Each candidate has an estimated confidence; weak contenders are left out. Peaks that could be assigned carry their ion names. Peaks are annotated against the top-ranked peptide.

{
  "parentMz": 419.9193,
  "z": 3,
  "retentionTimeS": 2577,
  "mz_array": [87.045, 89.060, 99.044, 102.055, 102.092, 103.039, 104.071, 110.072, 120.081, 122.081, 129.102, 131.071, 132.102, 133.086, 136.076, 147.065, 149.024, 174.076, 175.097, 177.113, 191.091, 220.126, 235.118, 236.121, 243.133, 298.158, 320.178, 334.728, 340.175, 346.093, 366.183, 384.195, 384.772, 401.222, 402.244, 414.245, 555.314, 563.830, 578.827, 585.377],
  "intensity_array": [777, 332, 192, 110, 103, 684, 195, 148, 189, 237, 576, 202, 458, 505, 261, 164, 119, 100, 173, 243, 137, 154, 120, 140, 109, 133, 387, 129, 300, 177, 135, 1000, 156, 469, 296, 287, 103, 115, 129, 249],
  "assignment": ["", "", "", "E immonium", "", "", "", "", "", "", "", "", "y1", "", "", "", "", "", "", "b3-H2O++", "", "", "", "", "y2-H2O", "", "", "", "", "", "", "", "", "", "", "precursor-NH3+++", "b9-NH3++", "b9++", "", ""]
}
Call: KELEKIKQEL - 0.60
Neutral mass: 1256.736 Da

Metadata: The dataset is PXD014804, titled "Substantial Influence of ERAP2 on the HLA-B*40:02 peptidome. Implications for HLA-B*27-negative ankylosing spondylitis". The sample derives from Homo sapiens. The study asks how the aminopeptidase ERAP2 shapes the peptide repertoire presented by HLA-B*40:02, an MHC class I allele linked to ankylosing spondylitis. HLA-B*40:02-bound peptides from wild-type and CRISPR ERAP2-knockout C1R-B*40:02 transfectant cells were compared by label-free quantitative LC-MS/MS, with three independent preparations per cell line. Recorded for this sample: strain: HMy2.C1R transfected with HLA-B*40:02; material: B lymphoblastoid cells; extract: HLA class I-bound peptides (W6/32 immunoaffinity, acid elution). Protease digestion: not performed. For these measurements the instrument was Q Exactive and fragmentation was done by HCD.